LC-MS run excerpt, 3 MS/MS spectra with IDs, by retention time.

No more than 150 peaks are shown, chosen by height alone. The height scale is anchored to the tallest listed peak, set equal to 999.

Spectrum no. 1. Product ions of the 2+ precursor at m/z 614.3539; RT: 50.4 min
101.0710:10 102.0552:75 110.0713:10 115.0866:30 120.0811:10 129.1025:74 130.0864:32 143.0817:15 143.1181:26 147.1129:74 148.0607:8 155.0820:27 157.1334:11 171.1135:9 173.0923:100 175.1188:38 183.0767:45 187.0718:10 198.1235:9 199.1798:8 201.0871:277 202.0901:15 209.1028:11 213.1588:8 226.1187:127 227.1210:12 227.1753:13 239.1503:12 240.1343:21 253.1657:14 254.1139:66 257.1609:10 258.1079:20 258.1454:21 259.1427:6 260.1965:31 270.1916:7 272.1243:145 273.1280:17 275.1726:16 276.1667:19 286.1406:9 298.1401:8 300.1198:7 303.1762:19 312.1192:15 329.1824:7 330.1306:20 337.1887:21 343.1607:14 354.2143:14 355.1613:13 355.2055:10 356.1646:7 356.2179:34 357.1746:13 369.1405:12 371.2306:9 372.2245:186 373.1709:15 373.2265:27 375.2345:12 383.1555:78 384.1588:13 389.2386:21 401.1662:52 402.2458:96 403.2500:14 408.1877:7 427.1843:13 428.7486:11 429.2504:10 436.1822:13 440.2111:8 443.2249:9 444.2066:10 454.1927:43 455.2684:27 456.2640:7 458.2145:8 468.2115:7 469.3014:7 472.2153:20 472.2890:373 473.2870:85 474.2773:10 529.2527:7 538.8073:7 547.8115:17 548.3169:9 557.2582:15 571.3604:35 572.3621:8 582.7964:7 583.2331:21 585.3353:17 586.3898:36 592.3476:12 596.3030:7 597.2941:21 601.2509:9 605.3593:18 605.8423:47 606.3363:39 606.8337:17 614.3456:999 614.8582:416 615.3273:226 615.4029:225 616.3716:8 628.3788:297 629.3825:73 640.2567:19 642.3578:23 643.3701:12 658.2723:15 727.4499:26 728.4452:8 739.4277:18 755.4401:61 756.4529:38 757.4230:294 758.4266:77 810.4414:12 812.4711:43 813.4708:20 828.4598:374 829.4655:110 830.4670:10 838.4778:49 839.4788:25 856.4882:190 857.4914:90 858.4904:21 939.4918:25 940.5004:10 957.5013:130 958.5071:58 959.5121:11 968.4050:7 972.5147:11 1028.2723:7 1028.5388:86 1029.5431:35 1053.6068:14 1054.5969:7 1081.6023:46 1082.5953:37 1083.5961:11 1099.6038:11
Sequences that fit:
- LRSDLGITPQK (prob. 99%)
Explained intensity: 15%
Neutral mass: 1226.693 Da
Ions assigned: 101.0710 immonium Q, 129.1025 y1-H2O+, 130.0864 y1-NH3+, 147.1129 y1+, 253.1657 b2-NH3+, 257.1609 y2-H2O+, 258.1454 y2-NH3+, 270.1916 b2+, 275.1726 y2+, 354.2143 y3-H2O+, 372.2245 y3+, 373.2265 y3+ isotope, 428.7486 b8++, 429.2504 b8++ isotope, 585.3353 b5+, 605.8423 prec-NH3++, 642.3578 b6+, 727.4499 a7+, 755.4401 b7+, 838.4778 b8-H2O+, 839.4788 b8-H2O+ isotope, 856.4882 b8+, 857.4914 b8+ isotope, 858.4904 b8+ 2nd isotope, 1053.6068 a10+, 1081.6023 b10+
Probably co-isolated: EAAEAEGVPVTR, charge 2, m/z 614.81; its peaks: 175.1188 y1+, 201.0871 b2+, 272.1243 b3+, 276.1667 y2+, 375.2345 y3+, 401.1662 b4+, 472.2890 y4+, 571.3604 y5+, 601.2509 b6+, 628.3788 y6+, 658.2723 b7+, 757.4230 y7+, 828.4598 y8+, 957.5013 y9+, 1028.5388 y10+

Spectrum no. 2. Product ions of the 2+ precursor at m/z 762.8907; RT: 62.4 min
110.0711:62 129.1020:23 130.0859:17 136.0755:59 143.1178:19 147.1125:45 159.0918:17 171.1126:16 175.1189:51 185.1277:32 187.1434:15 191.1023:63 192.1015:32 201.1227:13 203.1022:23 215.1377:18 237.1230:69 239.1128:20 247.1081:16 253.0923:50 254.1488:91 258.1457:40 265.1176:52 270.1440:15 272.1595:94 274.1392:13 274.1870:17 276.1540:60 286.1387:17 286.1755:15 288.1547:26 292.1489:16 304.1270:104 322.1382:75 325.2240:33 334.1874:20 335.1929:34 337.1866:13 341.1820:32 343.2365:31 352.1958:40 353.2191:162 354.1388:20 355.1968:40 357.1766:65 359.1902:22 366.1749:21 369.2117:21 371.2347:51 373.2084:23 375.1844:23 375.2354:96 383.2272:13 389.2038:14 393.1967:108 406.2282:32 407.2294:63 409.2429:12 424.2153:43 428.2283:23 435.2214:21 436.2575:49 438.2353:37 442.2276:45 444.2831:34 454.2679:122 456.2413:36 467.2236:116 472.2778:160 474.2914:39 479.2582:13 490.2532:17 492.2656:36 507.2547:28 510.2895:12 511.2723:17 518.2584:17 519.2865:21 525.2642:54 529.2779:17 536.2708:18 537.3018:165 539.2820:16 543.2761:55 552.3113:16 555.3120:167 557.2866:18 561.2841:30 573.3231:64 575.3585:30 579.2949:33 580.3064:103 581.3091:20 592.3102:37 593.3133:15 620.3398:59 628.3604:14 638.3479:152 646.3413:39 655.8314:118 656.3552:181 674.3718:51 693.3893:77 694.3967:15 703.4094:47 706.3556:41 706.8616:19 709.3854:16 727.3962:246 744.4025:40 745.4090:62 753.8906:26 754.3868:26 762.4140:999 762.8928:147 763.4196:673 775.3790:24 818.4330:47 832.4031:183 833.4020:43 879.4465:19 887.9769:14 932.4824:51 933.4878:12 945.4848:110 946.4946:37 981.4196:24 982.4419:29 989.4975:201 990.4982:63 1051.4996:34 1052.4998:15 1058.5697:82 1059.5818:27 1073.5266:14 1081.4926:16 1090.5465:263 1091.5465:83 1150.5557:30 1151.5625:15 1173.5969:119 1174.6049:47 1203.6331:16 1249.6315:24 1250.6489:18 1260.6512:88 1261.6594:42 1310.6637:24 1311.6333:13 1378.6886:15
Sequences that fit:
- ITHDLIGEGDVVEK (prob. 90%)
Explained intensity: 24%
Neutral mass: 1523.767 Da
Ions assigned: 110.0711 immonium H, 129.1020 y1-H2O+, 130.0859 y1-NH3+, 147.1125 y1+, 187.1434 a2+, 215.1377 b2+, 258.1457 y2-H2O+, 276.1540 y2+, 334.1874 b3-H2O+, 352.1958 b3+, 354.1388 internal THD, 357.1766 internal IGEG, 366.1749 internal HDL, 467.2236 b4+, 474.2914 y4+, 479.2582 internal HDLI, 552.3113 a5+, 580.3064 b5+, 581.3091 b5+ isotope, 646.3413 y6+, 655.8314 y12++, 693.3893 b6+, 694.3967 b6+ isotope, 706.3556 y13++, 706.8616 y13++ isotope, 753.8906 prec-H2O++, 754.3868 prec-H2O++ isotope, 762.8928 prec++, 775.3790 y7+, 832.4031 y8+, 833.4020 y8+ isotope, 879.4465 b8+, 945.4848 y9+, 946.4946 y9+ isotope, 1051.4996 b10+, 1052.4998 b10+ isotope, 1058.5697 y10+, 1059.5818 y10+ isotope, 1150.5557 b11+, 1151.5625 b11+ isotope, 1173.5969 y11+, 1174.6049 y11+ isotope, 1249.6315 b12+, 1310.6637 y12+, 1378.6886 b13+

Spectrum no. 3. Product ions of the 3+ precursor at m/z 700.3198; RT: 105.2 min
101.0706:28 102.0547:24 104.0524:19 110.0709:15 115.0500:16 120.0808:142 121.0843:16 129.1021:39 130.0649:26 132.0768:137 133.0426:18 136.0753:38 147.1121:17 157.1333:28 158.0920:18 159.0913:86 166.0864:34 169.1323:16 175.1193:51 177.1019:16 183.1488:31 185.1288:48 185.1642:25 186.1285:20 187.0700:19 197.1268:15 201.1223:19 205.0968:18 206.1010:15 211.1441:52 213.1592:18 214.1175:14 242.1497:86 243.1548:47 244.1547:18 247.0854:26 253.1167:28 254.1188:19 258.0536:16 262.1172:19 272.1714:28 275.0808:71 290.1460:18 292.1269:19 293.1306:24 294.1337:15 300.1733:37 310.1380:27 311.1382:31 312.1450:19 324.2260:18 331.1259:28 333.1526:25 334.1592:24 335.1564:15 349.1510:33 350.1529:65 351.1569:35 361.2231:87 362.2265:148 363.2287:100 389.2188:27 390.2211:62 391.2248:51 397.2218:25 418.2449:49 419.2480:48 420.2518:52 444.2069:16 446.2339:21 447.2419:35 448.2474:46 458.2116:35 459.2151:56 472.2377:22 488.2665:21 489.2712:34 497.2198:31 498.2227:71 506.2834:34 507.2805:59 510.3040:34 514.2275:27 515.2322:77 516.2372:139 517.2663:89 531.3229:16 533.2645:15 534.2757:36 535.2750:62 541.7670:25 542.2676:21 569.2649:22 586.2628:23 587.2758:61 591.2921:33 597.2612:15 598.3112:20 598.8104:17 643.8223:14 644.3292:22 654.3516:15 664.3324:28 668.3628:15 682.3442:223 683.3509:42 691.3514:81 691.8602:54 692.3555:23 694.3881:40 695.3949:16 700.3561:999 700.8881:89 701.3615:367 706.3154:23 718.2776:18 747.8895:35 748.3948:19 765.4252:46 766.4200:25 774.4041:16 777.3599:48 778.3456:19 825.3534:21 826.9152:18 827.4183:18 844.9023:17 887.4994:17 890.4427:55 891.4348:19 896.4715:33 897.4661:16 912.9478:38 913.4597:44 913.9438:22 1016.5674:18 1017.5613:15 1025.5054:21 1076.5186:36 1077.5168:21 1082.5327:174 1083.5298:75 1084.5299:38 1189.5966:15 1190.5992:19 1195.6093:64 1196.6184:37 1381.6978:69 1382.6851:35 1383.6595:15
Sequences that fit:
- NC[Carbamidomethyl]GDSAIWLGEMAYLKDR (prob. 90%)
Explained intensity: 24%
Neutral mass: 2097.938 Da
Ions assigned: 102.0547 immonium E, 104.0524 immonium M, 133.0426 immonium C(cam), 136.0753 immonium Y, 158.0920 y1-NH3+, 159.0913 immonium W, 175.1193 y1+, 247.0854 a2+, 258.0536 b2-NH3+, 275.0808 b2+, 290.1460 y2+, 331.1259 internal GDSA, 418.2449 y3+, 531.3229 y4+, 533.2645 y9-NH3++, 541.7670 y9++, 542.2676 y9++ isotope, 598.3112 y10++, 598.8104 y10++ isotope, 682.3442 y11-H2O++, 691.3514 y11++, 694.3881 y5+, 695.3949 y5+ isotope, 718.2776 b7+, 747.8895 y12++, 748.3948 y12++ isotope, 765.4252 y6+, 774.4041 y13-H2O++, 826.9152 y14++, 827.4183 y14++ isotope, 896.4715 y7+, 912.9478 y16++, 1025.5054 y8+, 1082.5327 y9+, 1083.5298 y9+ isotope, 1084.5299 y9+ 2nd isotope, 1195.6093 y10+, 1196.6184 y10+ isotope, 1381.6978 y11+
Probably co-isolated: IPLWLADTPM[Oxidation]AR, charge 2, m/z 700.37; its peaks: 211.1441 b2+, 324.2260 b3+, 510.3040 b4+, 591.2921 y5+, 706.3154 y6+, 777.3599 y7+, 890.4427 y8+, 1076.5186 y9+, 1189.5966 y10+

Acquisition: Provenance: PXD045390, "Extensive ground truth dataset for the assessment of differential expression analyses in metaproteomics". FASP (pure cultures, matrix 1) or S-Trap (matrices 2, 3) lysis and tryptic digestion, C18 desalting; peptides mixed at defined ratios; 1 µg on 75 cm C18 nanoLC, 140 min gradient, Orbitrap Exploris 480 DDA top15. Protease used: trypsin. Instrument = Orbitrap Exploris 480; fragmentation = HCD.